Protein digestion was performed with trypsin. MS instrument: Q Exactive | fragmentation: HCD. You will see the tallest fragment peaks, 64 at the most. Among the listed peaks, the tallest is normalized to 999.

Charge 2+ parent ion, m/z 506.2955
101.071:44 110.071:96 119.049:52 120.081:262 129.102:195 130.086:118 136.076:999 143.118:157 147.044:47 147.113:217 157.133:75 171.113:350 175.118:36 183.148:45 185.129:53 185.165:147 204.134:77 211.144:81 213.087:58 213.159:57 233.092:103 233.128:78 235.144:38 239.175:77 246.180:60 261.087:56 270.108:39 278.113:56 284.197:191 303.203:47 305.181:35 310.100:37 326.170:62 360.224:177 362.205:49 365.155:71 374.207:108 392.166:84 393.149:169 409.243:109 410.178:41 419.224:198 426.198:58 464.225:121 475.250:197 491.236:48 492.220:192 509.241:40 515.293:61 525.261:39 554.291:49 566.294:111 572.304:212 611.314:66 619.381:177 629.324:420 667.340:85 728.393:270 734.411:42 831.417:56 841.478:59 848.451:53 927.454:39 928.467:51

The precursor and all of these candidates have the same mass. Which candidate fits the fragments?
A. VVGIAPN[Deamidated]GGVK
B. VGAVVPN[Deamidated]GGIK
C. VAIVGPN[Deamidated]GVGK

The peptide is VAIVGPN[Deamidated]GVGK (C). Matched b and y ions: 6 for A, 1 for B and 11 for C.

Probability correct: 0.99
Labelled peaks: y1-H2O 129.102 | y1-NH3 130.086 | a2 143.118 | y1 147.113 | b2 171.113 | y2 204.134 | int. GPN[Deamidated] 270.108 | b3 284.197 | y3 303.203 | y4 360.224 | int. PN[Deamidated]GVG 426.198 | y5 475.250 | y6 572.304 | y7 629.324 | y8 728.393 | y9 841.478 | b10-NH3 848.451